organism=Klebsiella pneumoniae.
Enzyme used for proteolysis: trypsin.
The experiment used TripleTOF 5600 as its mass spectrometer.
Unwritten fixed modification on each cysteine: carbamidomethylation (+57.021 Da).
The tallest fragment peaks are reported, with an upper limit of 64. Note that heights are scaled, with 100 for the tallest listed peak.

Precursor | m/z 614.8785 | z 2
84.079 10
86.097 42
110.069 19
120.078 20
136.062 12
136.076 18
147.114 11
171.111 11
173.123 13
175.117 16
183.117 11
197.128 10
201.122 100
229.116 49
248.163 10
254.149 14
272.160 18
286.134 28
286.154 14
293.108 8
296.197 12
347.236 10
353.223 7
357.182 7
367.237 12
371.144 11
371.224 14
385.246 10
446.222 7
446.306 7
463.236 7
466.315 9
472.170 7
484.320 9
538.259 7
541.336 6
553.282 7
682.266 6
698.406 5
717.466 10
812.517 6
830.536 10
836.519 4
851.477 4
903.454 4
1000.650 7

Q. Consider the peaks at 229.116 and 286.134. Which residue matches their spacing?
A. Spacing 57.018 -> glycine (G), residue mass 57.021.

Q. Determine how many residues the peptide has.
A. 12 residues.

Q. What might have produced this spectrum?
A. DLGILTVAVVTK (confident, 99%)

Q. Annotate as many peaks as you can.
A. 86.097 -> imm(L/I), 147.114 -> y1+, 201.122 -> a2+, 229.116 -> b2+, 248.163 -> y2+, 272.160 -> int(TVA), 286.134 -> b3+, 347.236 -> y3+, 385.246 -> int(GILT), 446.306 -> y4+, 717.466 -> y7+, 812.517 -> y8-H2O+, 830.536 -> y8+, 1000.650 -> y10+

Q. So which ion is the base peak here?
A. You are looking at a2+ at m/z 201.122, which corresponds to the first 2 residues (DL), charge 1+, minus CO.

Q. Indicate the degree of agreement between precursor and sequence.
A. Using the theoretical m/z of 614.8792, one obtains an error of -1.1 ppm.